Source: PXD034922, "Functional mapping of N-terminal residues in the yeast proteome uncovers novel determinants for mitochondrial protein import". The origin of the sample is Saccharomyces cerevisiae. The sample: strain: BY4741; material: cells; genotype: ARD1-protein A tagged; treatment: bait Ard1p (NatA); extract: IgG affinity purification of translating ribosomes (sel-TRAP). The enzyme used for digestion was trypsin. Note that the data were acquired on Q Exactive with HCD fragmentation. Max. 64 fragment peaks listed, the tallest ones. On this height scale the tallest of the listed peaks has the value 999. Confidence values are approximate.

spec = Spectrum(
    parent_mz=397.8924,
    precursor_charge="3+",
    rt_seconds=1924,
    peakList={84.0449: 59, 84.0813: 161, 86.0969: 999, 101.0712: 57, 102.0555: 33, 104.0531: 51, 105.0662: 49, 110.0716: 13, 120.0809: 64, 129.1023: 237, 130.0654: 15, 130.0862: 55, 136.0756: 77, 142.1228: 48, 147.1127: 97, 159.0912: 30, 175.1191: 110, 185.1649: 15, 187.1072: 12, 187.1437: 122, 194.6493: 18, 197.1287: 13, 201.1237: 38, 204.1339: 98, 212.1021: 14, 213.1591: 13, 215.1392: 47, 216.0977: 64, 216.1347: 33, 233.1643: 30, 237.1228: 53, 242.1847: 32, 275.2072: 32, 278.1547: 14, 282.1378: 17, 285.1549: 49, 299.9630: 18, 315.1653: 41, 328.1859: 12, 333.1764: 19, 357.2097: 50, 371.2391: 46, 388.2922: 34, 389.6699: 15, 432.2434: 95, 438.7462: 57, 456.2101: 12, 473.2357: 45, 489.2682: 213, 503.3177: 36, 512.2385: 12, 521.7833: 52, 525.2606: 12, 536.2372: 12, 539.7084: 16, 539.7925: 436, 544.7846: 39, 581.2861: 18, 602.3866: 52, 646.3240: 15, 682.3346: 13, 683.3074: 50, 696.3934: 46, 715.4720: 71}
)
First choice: ITTYWRPVR
Assignment confidence: 0.99
Molecular formula: C56H86N16O13
Share of listed intensity explained: 51%
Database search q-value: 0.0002
Protein match: Tricalbin-1 (TCB1, Q12466)
Protein's organism: Saccharomyces cerevisiae
Observed mass: 1190.655 Da
Order taken from the database: W5-R6, P7-V8
Interpreted peaks: 86.10 immonium L/I, 539.79 y8++, 489.27 y7++, 187.14 a2, 175.12 y1, 136.08 immonium Y, 438.75 y6++, 357.21 y5++, 215.14 b2, 371.24 y3, 696.39 y5-NH3, 159.09 immonium W, 197.13 b2-H2O